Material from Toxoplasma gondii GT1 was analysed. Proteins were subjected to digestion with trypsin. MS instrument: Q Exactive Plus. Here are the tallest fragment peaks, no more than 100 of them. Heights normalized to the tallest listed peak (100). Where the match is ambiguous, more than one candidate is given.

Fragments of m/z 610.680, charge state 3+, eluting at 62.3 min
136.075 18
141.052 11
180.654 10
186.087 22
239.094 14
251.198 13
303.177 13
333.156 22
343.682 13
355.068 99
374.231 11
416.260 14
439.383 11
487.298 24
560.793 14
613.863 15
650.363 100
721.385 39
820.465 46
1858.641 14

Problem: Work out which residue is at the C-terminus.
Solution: That is arginine (R).

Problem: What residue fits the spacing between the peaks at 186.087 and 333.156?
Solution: Here the gap is 147.069, a match for phenylalanine (F) with its residue mass of 147.068.

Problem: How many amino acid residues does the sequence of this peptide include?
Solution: Number of residues: 18.

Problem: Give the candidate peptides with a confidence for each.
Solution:
1. ANFLASPPLVVAYALAGR (99%)

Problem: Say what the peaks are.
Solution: y6 650.363, y8 820.465, y5 487.298, b2 186.087, b3 333.156, imm Y 136.075, y12++ 613.863, y4 416.260, y3 303.177

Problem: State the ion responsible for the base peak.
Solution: m/z 650.363 represents y6, namely the last 6 residues (YALAGR), charge 1+.